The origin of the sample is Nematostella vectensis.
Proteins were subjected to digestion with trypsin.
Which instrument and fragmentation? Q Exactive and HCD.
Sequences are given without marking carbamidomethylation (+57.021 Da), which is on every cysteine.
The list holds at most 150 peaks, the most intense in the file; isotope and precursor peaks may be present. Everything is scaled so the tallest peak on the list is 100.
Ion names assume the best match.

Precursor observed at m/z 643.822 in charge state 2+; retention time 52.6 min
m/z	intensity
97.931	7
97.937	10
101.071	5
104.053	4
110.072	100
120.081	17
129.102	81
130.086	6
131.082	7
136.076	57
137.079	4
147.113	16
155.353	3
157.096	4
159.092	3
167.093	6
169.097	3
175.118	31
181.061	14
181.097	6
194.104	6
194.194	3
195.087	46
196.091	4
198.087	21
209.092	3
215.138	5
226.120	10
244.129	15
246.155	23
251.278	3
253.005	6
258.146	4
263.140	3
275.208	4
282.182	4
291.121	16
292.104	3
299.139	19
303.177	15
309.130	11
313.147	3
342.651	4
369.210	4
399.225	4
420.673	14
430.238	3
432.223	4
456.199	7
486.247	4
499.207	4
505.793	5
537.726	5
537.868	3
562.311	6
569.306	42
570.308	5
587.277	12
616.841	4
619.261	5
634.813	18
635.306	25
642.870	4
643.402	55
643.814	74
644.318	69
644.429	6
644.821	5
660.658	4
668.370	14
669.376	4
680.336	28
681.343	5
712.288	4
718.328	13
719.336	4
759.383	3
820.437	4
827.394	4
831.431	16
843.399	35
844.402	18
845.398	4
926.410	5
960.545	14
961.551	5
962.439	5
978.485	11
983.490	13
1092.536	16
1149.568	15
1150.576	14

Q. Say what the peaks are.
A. 110.072 [imm H]; 643.814 [precursor^2+]; 644.318 [precursor^2+ isotope]; 136.076 [imm Y]; 195.087 [b(2)]; 569.306 [y(5)]; 175.118 [y(1)]; 635.306 [precursor-17^2+]; 246.155 [y(2)]; 634.813 [precursor-18^2+]; 120.081 [imm F]; 1092.536 [y(9)]; 831.431 [y(7)]; 291.121 [b(3)-18]; 1149.568 [y(10)]; 668.370 [y(6)]; 1150.576 [y(10) isotope]; 718.328 [b(6)]; 309.130 [b(3)]; 456.199 [b(4)]; 167.093 [a(2)]; 644.821 [precursor^2+ 2nd isotope]; 570.308 [y(5) isotope]; 619.261 [b(5)]; 719.336 [b(6) isotope]; 196.091 [b(2) isotope]; 669.376 [y(6) isotope]; 137.079 [imm Y isotope]; 292.104 [b(3)-17]; 263.140 [int YV]

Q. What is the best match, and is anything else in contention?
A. HGNFYVPPEAR
Match confidence: 90%
Could also be: none found

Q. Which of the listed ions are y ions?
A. y1, y2, y5, y6, y7, y9 and y10.

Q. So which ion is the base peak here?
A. That peak, m/z 110.072, is imm H: the immonium ion of histidine.

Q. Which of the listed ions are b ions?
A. b2, b3, b4, b5 and b6.

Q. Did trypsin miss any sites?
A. It has none.